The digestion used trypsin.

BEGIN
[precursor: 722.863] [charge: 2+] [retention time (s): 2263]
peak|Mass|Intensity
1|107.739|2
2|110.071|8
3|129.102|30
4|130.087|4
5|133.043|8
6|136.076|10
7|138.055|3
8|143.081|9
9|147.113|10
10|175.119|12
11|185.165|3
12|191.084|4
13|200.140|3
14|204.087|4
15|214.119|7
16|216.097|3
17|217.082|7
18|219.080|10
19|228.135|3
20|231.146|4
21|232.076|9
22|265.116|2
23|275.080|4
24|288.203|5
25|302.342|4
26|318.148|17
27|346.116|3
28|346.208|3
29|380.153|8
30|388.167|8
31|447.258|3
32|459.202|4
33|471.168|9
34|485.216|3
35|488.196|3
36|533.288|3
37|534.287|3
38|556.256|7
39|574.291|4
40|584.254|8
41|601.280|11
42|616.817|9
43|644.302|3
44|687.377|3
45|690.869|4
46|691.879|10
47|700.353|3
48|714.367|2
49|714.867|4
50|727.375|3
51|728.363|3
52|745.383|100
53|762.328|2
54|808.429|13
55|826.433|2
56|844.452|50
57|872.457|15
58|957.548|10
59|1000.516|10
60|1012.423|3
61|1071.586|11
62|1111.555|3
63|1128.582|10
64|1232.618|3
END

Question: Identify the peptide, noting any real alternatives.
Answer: {"AAAC(cam)NIVPNSTGAAK": "confident"}

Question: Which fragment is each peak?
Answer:
- 129.102: y1-H2O
- 130.087: y1-NH3
- 133.043: imm(C(cam))
- 143.081: b2
- 147.113: y1
- 200.140: y2-H2O
- 214.119: b3
- 228.135: int NI
- 232.076: int AC(cam)
- 275.080: int C(cam)N
- 346.116: int AC(cam)N
- 346.208: y4
- 388.167: int C(cam)NI
- 447.258: y5
- 459.202: int AC(cam)NI
- 471.168: b5-NH3
- 488.196: b5
- 534.287: y6
- 584.254: b6-NH3
- 601.280: b6
- 700.353: b7
- 727.375: y8-H2O
- 728.363: y8-NH3
- 745.383: y8
- 826.433: y9-H2O
- 844.452: y9
- 957.548: y10
- 1071.586: y11
Another precursor seems to contribute: M(ox)AVQQGQIDVANR, charge 2, m/z 723.36; its peaks: y1 175.119, b2 219.080, b3 318.148, y5 574.291, y6 687.377, y8 872.457, y9 1000.516, y10 1128.582